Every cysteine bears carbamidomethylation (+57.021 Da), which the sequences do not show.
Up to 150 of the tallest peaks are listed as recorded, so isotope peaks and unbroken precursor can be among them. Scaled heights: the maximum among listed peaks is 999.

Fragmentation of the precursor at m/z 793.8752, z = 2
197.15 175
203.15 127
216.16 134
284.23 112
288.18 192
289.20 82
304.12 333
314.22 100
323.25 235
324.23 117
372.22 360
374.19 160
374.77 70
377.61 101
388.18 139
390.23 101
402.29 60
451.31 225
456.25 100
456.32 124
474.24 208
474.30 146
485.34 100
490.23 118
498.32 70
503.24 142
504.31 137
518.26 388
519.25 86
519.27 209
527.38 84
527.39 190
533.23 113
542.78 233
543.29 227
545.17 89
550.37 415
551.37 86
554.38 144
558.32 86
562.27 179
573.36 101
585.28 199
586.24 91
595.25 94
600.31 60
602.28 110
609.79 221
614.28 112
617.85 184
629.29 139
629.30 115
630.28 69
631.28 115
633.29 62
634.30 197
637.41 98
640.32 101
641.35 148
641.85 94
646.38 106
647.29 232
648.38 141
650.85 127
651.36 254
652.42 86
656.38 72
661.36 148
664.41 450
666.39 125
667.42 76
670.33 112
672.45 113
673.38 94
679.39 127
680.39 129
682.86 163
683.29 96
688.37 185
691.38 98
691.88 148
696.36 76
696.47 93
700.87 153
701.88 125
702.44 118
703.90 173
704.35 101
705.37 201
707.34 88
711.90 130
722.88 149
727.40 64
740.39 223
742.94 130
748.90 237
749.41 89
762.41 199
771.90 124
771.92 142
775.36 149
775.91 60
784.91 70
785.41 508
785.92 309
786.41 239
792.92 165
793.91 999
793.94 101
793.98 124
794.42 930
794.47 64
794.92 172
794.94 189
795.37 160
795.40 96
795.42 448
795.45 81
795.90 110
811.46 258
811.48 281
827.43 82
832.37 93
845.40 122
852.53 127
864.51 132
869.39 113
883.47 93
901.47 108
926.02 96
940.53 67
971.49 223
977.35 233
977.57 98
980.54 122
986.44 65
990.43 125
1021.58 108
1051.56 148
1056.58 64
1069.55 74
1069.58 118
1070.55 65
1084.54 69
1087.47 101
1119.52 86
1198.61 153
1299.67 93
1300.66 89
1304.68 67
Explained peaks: 451.31 = y3+, 550.37 = y4+, 664.41 = y5+, 811.48 = y6+, 940.53 = y7+, 1069.58 = y8+, 1198.61 = y9+, 1299.67 = y10+, 700.87 = y11++, 288.18 = b2+, 518.26 = b4+, 647.29 = b5+, 646.38 = y5-H2O+, 1051.56 = y8-H2O+, 629.29 = b5-H2O+, 1119.52 = b9-NH3+, 490.23 = a4+, 784.91 = precursor-H2O++, 519.25 = b4+ 13C, 551.37 = y4+ 13C, 1070.55 = y8+ 13C, 1300.66 = y10+ 13C
Putative IDs: {"WTTEEEFNVLYR": "high, 99%"}
Mods: none
Formula: C73H103N17O23
Theoretical neutral mass: 1585.7413 Da
Precursor error: -3.4 ppm
Bond coverage: 9 of 11
Observed mass: 1585.736 Da

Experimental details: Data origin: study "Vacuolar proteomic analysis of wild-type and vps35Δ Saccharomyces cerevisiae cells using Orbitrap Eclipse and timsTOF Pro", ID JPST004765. The biological source of the sample is Saccharomyces cerevisiae. Label-free proteomics of vacuoles isolated from wild-type and vps35Δ (retromer-deficient) Saccharomyces cerevisiae BY4741 cells harvested at stationary phase. The aim is to identify retromer cargoes that accumulate on vacuoles when retromer fails and that promote vacuolar membrane curvature linked to lipid droplet degradation. Sample details: strain: BY4741; material: isolated vacuoles; genotype: vps35 deletion; time: stationary phase. Cleavage enzyme: trypsin. Fragment m/z values are accurate only to about 0.5.